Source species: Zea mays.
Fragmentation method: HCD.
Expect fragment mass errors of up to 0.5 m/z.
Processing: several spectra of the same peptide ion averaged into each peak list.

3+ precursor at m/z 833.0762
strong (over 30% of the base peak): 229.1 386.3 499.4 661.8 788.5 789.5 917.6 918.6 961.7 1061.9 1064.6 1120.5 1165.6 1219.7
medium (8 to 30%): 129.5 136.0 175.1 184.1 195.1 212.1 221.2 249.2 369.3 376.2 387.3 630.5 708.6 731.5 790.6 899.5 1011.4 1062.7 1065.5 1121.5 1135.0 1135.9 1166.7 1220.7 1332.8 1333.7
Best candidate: NNFTVSDRGEVITFEGTMIPNR
ID confidence: confident, 99%
Modifications: none; Molecular formula: C107H169N31O36S; Share of listed intensity explained: 82%; Bond coverage: 15 of 21
Interpreted peaks:
  175.1 y1
  386.3 y3
  499.4 y4
  630.5 y5
  731.5 y6
  788.5 y7
  917.6 y8
  1064.6 y9
  1165.6 y10
  961.7 y17++
  1011.4 y18++
  1061.9 y19++
  1135.0 y20++
  229.1 b2
  376.2 b3
  1120.5 b10
  1219.7 b11
  1332.8 b12
  369.3 y3-NH3
  899.5 y8-H2O
  212.1 b2-NH3
  708.6 b13-H2O++
  387.3 y3 13C
  789.5 y7 13C
  918.6 y8 13C
  1065.5 y9 13C
  1121.5 b10 13C
  1166.7 y10 13C
  1220.7 b11 13C
  1333.7 b12 13C